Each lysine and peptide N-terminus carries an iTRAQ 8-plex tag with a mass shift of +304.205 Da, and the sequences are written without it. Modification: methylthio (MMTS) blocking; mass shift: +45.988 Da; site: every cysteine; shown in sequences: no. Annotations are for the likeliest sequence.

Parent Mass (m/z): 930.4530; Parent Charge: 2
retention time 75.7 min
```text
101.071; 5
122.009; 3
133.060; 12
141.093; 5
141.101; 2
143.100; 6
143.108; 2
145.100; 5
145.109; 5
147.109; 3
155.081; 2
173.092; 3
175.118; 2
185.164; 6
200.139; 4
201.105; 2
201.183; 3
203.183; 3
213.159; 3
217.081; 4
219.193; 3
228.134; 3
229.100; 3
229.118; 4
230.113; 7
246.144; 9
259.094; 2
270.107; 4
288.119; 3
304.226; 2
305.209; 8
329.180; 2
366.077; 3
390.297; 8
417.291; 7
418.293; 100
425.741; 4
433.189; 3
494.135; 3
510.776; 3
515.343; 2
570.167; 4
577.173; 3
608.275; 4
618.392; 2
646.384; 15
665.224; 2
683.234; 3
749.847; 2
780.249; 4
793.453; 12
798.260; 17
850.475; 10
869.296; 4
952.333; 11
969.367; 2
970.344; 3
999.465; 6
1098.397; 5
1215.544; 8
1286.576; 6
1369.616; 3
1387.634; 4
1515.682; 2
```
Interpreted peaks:
101.071,imm Q
133.060,y1
155.081,int(AT-H2O)
173.092,int(AT)
185.164,int(VL-CO)
201.105,int(PM-CO)
213.159,int(VL)
217.081,int(TD)
228.134,y2-H2O
229.100,int(PM)
229.118,y2-NH3
230.113,int(TQ)
246.144,y2
270.107,int(TDA-H2O)
288.119,int(TDA)
305.209,tag ion
329.180,int(TQV)
366.077,int(CTD)
390.297,a1
418.293,b1
433.189,int(PMFG)
515.343,b2
618.392,a3
646.384,b3
683.234,int(PMFGCT)
793.453,b4
850.475,b5
999.465,b6
1215.544,b8
1286.576,b9
1369.616,b10-H2O
1387.634,b10
1515.682,b11
Interpretation: LPMFGCTDATQVLN [0.50]; or LPMFGCTDATQVIN [0.50]
The I/L forms fit the peaks equally well.
Precursor neutral mass: 1858.891 Da

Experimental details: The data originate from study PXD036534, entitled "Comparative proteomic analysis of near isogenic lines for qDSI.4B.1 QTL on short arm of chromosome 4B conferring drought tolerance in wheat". The sample comes from Triticum aestivum. Sample conditions: strain: near-isogenic line pair qDSI.4B.1-8; material: flag leaf; time: 7 days after anthesis; fraction: 8. The protein sample was treated with trypsin for digestion. Source instrument: Q Exactive HF.